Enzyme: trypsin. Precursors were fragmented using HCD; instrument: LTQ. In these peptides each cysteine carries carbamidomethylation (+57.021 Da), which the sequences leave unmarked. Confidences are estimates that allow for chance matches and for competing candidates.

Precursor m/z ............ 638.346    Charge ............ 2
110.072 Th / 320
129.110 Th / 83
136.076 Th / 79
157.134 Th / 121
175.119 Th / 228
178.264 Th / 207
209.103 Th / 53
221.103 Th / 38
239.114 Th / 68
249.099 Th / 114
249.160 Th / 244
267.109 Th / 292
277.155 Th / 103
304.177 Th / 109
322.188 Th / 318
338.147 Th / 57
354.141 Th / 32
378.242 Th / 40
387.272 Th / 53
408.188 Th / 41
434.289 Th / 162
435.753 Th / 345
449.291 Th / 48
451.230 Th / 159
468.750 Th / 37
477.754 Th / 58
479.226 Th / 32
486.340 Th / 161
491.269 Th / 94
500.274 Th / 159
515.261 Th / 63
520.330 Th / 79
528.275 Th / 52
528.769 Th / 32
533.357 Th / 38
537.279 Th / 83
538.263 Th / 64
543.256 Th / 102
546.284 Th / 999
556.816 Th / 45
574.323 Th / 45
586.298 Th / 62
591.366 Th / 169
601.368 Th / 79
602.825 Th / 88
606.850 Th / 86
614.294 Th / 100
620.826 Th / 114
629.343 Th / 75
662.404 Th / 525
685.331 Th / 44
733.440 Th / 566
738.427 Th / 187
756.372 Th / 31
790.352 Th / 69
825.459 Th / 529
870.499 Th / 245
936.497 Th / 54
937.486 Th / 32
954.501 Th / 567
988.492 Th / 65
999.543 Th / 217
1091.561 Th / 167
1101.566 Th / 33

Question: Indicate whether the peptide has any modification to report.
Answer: No, none.

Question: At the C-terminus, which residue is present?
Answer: That is arginine (R).

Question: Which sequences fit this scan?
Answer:
1. AIHESHDVVIR	0.99

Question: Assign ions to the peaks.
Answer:
546.284: y9²⁺
954.501: y8
825.459: y7
110.072: H immonium
322.188: b3
267.109: int(HE)
175.119: y1
738.427: y6
1091.561: y9
486.340: y4
451.230: b4
157.134: a2
249.099: int(HE-H2O)
304.177: b3-H2O
602.825: y10²⁺
537.279: y9-H2O²⁺
601.368: y5
629.343: parent-H2O²⁺
790.352: b7
239.114: int(HE-CO)
988.492: b9
538.263: b5
477.754: y8²⁺
936.497: y8-H2O
387.272: y3
468.750: y8-H2O²⁺
1101.566: b10
354.141: int(HES)

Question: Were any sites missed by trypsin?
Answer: No missed cleavages.

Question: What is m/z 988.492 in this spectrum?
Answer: Identity of m/z 988.492: b9 - the first 9 residues (AIHESHDVV), charge 1+.